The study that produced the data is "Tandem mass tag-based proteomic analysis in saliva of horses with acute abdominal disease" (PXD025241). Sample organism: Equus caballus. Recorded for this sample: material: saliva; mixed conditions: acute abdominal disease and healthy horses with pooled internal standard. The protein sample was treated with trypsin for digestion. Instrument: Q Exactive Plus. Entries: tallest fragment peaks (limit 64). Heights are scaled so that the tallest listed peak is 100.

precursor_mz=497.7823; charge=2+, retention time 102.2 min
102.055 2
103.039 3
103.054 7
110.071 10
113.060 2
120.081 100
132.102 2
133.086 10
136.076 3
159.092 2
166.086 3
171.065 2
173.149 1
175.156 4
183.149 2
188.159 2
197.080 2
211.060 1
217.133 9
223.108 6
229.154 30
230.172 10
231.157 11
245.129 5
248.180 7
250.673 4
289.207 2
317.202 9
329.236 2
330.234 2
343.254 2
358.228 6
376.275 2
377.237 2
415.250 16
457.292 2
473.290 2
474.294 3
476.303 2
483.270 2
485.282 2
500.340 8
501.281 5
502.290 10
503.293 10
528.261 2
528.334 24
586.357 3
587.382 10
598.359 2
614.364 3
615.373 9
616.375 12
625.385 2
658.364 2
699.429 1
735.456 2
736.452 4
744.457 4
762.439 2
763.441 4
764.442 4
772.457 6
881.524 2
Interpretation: [+229.1629]-QGIPFFG (prob. 90%)
PTMs: a TMT 6/10/11-plex tag on the N-terminus
Formula: C46[13C]4H72N9[15N]O11
Monoisotopic mass: 993.5487 Da
Precursor mass error: +1.4 ppm
Matched intensity: 43%
Precursor neutral mass: 993.550 Da
Termini: one end was not made by the enzyme
Order not shown by the fragments: F6-G7
Annotation:
* 120.081 = immonium F
* 223.108 = y(2)
* 230.172 = cleaved tag
* 330.234 = a(1)
* 358.228 = b(1)
* 415.250 = b(2)
* 500.340 = a(3)
* 528.334 = b(3)
* 625.385 = b(4)
* 744.457 = a(5)
* 772.457 = b(5)